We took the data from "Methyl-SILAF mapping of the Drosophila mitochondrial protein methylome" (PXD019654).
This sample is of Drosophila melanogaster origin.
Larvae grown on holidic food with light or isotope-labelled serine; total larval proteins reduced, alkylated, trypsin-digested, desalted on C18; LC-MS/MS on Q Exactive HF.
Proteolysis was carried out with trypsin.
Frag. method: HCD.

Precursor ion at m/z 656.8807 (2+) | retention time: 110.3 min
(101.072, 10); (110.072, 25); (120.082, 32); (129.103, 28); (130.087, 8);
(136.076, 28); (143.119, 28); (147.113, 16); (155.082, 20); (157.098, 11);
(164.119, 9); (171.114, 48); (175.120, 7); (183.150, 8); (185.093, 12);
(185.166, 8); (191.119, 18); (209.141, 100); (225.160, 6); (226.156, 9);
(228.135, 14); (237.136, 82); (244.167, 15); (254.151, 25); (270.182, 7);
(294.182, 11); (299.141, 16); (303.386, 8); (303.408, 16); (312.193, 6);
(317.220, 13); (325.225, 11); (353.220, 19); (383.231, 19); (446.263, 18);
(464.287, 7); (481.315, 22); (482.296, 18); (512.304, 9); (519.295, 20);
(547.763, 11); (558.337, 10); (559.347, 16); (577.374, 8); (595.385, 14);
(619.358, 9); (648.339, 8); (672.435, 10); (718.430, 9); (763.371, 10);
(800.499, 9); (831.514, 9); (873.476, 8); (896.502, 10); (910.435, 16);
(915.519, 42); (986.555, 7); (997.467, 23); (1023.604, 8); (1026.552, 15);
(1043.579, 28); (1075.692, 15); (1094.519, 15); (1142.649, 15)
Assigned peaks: y_1 at 147.113 | y_3 at 317.220 | y_4 at 446.263 | y_5 at 559.347 | y_6 at 672.435 | y_8 at 915.519 | y_9 at 1043.579 | y_10 at 1142.649 | b_2 at 171.114 | b_3 at 270.182 | y_1-18 at 129.103 | y_1-17 at 130.087 | y_9-17 at 1026.552 | a_2 at 143.119 | immonium Q at 101.072
Potential peptides:
- VAVQDQLLEGLK (0.99)
Molecular formula: C58H101N15O19
Theoretical neutral mass: 1311.7398 Da
Precursor error: +5.4 ppm
Intensity explained: 27%
Bond coverage: 8 of 11
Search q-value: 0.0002
Species: Drosophila melanogaster
Termini: one end was not made by the enzyme
Residues the ladder does not order: V1-A2, D5-Q6, G10-L11